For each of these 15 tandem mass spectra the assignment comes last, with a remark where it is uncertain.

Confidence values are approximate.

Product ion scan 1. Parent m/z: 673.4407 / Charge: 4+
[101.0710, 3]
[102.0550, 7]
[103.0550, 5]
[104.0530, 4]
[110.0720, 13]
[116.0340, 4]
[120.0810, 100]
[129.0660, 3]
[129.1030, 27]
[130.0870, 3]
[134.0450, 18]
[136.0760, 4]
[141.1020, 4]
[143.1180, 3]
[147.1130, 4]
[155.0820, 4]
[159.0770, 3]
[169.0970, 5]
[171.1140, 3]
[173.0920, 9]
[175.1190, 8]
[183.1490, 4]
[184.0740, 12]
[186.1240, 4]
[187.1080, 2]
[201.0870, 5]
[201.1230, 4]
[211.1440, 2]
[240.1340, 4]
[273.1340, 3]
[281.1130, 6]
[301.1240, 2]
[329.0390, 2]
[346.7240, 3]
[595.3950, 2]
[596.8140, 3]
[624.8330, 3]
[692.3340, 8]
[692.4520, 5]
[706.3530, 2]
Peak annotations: none
Putative peptide: unidentified

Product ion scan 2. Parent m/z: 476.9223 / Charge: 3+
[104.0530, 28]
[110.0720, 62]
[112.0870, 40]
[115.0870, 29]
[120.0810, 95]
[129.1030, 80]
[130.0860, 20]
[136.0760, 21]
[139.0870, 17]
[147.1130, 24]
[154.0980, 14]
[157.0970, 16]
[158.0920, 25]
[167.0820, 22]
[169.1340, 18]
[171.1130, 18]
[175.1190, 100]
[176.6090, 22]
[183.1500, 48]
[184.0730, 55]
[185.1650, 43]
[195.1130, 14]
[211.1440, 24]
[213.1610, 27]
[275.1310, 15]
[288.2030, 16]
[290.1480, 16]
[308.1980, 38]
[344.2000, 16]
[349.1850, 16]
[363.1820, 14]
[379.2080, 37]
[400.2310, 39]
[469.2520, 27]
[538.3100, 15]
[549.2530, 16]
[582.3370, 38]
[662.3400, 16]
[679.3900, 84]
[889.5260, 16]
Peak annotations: none
Putative peptide: no reliable match

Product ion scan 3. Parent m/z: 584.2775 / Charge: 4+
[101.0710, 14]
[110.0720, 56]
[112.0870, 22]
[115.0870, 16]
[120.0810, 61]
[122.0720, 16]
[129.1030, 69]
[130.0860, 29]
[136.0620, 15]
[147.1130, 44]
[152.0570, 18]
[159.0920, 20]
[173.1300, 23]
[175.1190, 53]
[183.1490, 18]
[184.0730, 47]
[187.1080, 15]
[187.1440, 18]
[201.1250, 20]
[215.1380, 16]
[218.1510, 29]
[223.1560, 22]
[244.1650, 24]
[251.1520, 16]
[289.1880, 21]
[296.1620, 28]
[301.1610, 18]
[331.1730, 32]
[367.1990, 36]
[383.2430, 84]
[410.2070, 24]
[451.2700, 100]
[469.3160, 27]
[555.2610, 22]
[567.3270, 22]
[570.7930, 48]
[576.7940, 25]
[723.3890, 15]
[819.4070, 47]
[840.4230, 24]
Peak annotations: none
Putative peptide: not identified

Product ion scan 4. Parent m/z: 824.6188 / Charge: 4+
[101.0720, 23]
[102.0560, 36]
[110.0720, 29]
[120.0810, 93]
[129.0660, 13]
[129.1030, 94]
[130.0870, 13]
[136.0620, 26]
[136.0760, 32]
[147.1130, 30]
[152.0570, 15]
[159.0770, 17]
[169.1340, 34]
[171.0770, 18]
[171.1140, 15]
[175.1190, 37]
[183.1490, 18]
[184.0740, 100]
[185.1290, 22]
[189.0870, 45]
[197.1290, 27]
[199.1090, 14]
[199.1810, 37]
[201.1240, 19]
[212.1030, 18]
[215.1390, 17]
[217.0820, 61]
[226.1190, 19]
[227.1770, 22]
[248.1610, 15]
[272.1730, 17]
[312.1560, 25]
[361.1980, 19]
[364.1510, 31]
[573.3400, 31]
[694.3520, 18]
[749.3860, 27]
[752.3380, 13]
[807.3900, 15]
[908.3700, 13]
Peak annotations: 147.1130 (y1), 573.3400 (y5), 807.3900 (y15++), 217.0820 (b2), 364.1510 (b3), 752.3380 (b6), 129.1030 (y1-H2O), 130.0870 (y1-NH3), 189.0870 (a2), 312.1560 (int(PVD)), 102.0560 (imm. E), 120.0810 (imm. F)
Putative peptide: SEFMKELEGDEAGTGTPVDTSSVTSS[+79.9663]PSNKK
Estimated probability: 0.25
Also possible: SEFMKELEGDEAGTGTPVDTSS[+79.9663]VTSSPSNKK (0.05); SEFMKELEGDEAGTGTPVDTSSVT[+79.9663]SSPSNKK (0.05); SEFMKELEGDEAGTGTPVDTS[+79.9663]SVTSSPSNKK (0.05); none of these (0.60)

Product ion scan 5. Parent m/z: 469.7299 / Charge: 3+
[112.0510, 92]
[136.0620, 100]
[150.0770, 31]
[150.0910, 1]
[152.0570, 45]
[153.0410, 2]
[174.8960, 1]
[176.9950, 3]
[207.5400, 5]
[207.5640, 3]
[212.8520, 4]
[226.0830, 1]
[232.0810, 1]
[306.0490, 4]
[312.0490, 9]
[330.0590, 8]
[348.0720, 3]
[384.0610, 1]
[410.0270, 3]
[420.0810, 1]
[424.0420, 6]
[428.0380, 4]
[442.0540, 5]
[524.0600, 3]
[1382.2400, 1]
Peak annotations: none
Putative peptide: none found

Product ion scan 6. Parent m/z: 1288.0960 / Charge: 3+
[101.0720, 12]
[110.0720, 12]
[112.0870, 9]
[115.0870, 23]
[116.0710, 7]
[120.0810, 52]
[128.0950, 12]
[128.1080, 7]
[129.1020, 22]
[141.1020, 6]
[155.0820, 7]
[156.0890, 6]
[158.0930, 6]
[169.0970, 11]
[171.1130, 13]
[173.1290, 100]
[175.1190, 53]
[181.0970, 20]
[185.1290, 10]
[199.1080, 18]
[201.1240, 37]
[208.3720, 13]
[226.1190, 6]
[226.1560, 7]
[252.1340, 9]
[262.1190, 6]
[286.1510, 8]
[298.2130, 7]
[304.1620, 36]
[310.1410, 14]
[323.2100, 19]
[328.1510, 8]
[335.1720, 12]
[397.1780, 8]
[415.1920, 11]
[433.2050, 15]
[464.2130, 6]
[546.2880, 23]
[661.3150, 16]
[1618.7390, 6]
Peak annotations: none
Putative peptide: unassigned

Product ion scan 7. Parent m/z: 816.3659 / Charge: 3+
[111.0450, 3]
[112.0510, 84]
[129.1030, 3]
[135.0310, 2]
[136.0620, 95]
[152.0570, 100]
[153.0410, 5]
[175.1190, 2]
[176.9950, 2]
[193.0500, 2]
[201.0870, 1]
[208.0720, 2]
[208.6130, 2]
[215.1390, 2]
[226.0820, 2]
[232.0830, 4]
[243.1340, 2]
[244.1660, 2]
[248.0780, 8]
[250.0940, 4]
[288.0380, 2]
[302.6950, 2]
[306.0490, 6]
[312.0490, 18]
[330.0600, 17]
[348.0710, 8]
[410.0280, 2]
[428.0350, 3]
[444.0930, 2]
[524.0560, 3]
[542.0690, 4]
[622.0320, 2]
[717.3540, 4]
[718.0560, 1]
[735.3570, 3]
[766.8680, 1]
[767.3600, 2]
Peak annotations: none
Putative peptide: unknown

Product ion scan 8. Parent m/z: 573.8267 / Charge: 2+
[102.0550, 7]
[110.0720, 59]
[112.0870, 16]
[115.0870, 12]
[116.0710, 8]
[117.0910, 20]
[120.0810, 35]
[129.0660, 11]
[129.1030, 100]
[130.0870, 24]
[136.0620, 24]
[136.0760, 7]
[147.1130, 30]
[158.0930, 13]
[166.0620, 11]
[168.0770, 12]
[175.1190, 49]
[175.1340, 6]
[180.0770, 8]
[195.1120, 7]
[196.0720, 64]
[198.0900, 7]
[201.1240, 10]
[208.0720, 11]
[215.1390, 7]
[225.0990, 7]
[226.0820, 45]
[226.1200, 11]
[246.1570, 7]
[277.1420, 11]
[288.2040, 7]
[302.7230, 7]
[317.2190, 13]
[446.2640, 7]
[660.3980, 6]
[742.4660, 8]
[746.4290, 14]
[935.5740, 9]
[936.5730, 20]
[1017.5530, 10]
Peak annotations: none
Putative peptide: unidentified

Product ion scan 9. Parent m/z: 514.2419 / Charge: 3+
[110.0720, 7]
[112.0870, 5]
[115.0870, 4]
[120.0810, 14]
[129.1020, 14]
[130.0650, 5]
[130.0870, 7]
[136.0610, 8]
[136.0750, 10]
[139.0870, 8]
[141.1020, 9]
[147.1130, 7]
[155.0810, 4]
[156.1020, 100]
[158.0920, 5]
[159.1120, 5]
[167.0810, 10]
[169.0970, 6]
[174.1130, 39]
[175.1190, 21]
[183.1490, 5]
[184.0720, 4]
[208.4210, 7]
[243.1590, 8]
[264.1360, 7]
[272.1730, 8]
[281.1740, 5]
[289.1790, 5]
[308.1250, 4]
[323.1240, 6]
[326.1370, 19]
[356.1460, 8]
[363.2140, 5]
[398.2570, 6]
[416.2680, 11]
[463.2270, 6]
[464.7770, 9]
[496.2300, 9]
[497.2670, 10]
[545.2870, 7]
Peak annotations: none
Putative peptide: none found

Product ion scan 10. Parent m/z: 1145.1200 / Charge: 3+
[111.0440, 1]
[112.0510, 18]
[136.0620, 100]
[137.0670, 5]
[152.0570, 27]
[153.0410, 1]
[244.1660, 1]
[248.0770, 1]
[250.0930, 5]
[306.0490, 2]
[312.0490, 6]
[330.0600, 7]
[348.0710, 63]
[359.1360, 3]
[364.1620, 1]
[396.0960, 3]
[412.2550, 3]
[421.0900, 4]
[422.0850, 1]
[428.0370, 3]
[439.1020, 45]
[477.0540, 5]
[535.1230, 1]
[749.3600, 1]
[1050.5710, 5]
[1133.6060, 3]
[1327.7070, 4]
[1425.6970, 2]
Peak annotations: none
Putative peptide: no confident match

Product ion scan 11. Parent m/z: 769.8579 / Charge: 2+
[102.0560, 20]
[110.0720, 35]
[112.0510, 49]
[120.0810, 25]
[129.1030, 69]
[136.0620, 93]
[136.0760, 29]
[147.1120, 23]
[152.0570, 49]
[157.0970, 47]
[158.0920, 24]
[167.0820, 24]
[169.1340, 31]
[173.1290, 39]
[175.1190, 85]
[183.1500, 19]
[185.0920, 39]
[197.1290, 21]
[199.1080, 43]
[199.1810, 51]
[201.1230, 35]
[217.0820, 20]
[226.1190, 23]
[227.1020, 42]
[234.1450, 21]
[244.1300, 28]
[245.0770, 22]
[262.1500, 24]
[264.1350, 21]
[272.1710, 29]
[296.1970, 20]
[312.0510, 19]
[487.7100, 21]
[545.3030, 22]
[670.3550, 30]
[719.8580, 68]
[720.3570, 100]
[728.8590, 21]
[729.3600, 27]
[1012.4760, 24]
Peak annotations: none
Putative peptide: not identified

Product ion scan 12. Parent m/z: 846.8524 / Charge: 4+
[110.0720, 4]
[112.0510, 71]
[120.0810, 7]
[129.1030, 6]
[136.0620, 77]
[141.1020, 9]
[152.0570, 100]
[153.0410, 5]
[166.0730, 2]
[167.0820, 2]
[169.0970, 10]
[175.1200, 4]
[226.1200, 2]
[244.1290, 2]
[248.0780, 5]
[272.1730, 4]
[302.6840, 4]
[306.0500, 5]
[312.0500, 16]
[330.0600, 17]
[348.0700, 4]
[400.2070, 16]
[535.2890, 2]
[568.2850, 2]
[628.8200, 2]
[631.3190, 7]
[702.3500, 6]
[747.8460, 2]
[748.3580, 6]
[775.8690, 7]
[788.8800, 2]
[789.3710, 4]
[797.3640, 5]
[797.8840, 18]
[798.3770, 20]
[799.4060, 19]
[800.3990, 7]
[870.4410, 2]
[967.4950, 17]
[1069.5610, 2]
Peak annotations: none
Putative peptide: unknown

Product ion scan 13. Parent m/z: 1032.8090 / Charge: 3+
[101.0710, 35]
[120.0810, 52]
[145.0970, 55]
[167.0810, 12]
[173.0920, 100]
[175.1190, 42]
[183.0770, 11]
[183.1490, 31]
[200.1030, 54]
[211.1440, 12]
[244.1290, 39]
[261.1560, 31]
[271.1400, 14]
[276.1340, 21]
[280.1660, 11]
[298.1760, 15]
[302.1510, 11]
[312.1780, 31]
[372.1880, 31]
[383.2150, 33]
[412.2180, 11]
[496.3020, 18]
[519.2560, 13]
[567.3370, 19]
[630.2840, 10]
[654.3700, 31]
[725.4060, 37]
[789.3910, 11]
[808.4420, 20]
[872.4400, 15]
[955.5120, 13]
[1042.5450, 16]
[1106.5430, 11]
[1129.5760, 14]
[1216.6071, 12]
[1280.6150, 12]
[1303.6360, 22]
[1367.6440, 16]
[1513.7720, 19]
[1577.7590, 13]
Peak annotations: 175.1190 (y1), 312.1780 (y2), 383.2150 (y3), 496.3020 (y4), 567.3370 (y5), 654.3700 (y6), 725.4060 (y7), 872.4400 (y8), 1106.5430 (y10), 1280.6150 (y12), 1367.6440 (y13), 789.3910 (y15++), 173.0920 (b2), 244.1290 (b3), 372.1880 (b4), 519.2560 (b5), 808.4420 (y8-CH4SO), 955.5120 (y9-CH4SO), 1042.5450 (y10-CH4SO), 1129.5760 (y11-CH4SO), 1216.6071 (y12-CH4SO), 1303.6360 (y13-CH4SO), 1513.7720 (y15-CH4SO), 145.0970 (a2), 183.1490 (int(PI-CO)), 200.1030 (int(AQ)), 211.1440 (int(PI)), 271.1400 (int(AAQ)), 276.1340 (int(QF)), 280.1660 (int(PIS-H2O)), 298.1760 (int(PIS)), 101.0710 (imm. Q), 120.0810 (imm. F)
Putative peptide: TAAQFSVSPSTFQS[+79.9663]PISSSSFM[+15.9949]ASALAHR
Estimated probability: 0.40
Also possible: TAAQFSVS[+79.9663]PSTFQSPISSSSFM[+15.9949]ASALAHR (0.40); TAAQFSVSPS[+79.9663]TFQSPISSSSFM[+15.9949]ASALAHR (0.05); TAAQFS[+79.9663]VSPSTFQSPISSSSFM[+15.9949]ASALAHR (0.05)

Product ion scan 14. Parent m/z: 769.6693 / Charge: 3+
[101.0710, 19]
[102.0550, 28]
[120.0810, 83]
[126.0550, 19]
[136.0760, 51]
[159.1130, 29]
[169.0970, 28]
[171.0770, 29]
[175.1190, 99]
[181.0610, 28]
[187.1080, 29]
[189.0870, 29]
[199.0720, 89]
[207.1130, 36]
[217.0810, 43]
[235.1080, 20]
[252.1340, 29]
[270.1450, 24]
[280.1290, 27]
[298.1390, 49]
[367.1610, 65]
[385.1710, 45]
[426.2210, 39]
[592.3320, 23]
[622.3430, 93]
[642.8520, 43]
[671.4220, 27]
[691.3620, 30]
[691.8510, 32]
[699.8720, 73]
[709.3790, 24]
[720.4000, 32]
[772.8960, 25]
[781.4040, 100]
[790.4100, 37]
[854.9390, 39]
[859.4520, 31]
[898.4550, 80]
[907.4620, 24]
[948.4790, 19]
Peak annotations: 175.1190 (y1), 426.2210 (y4), 622.3430 (y6), 691.3620 (y7-H3PO4), 859.4520 (y9-H3PO4), 691.8510 (y13-H2O++), 790.4100 (y15-H3PO4++), 907.4620 (y17-H3PO4++), 199.0720 (b2-H3PO4), 298.1390 (b3-H3PO4), 385.1710 (b4-H3PO4), 102.0550 (a1), 159.1130 (int(VS-CO)), 169.0970 (int(PA)), 187.1080 (int(VS)), 207.1130 (int(SF-CO)), 235.1080 (int(SF)), 120.0810 (imm. F), 136.0760 (imm. Y)
Putative peptide: ES[+79.9663]VSFYNTVSRPAS[+79.9663]PVGGHR
Estimated probability: 0.70
Also possible: ESVS[+79.9663]FYNTVSRPAS[+79.9663]PVGGHR (0.15); none of these (0.15)

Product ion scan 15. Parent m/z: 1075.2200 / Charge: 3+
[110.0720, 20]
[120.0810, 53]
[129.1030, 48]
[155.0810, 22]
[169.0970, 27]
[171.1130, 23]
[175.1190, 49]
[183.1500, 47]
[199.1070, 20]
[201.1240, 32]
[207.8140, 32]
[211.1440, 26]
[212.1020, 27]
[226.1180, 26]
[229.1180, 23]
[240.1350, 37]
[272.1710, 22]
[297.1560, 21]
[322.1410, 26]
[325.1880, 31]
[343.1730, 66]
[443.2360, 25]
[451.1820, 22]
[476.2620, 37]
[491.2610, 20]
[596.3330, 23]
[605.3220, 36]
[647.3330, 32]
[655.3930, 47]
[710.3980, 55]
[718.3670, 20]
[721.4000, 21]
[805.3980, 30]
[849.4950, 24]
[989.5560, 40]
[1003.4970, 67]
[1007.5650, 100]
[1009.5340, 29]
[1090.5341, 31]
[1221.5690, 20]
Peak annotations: 175.1190 (y1), 272.1710 (y2), 443.2360 (y4), 710.3980 (y7), 1007.5650 (y10), 171.1130 (b2), 989.5560 (y10-H2O), 325.1880 (int(PNI))
Putative peptide: VATPNIS[+79.9663]ALPLSPGSPGIVT[+79.9663]AIPLSPAVGNPR
Estimated probability: 0.15
Also possible: VATPNIS[+79.9663]ALPLSPGS[+79.9663]PGIVTAIPLSPAVGNPR (0.10); VATPNISALPLS[+79.9663]PGSPGIVT[+79.9663]AIPLSPAVGNPR (0.10); VATPNISALPLSPGS[+79.9663]PGIVT[+79.9663]AIPLSPAVGNPR (0.05); none of these (0.60)

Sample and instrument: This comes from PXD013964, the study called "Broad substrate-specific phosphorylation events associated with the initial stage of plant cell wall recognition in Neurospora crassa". Derived from Neurospora crassa. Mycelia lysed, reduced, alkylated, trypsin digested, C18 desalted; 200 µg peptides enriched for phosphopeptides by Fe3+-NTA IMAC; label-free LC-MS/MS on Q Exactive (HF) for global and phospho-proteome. Peptides were produced with trypsin as the protease.